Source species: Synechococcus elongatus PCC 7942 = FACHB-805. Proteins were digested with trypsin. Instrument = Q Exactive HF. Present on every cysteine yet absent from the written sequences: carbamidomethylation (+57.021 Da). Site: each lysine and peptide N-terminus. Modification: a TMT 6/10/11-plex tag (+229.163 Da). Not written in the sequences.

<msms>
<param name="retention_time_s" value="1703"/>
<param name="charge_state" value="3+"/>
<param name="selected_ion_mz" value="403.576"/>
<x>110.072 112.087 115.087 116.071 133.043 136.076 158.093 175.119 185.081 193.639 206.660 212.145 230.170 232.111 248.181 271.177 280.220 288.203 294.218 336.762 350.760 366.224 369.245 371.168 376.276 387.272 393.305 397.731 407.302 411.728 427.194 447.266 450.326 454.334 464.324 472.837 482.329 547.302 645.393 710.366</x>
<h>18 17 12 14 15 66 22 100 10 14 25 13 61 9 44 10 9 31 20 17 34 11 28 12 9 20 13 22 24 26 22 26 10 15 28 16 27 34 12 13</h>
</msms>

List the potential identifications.
RIYCVLR, probability 0.99

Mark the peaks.
  112.09 imm R-NH3
  133.04 imm C(cam)
  136.08 imm Y
  158.09 y1-NH3+
  175.12 y1+
  193.64 b1++
  230.17 whole tag
  271.18 y2-NH3+
  288.20 y2+
  387.27 y3+
  411.73 b4++
  482.33 b2-NH3+
  547.30 y4+
  645.39 b3-NH3+
  710.37 y5+

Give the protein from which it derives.
Small ribosomal subunit protein uS10 (rpsJ, Q31PV6), residues 50 to 56.

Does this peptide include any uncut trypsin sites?
1, after R1.

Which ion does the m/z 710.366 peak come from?
m/z 710.366 is identified as y5+, representing the last 5 residues (YCVLR), charge 1+.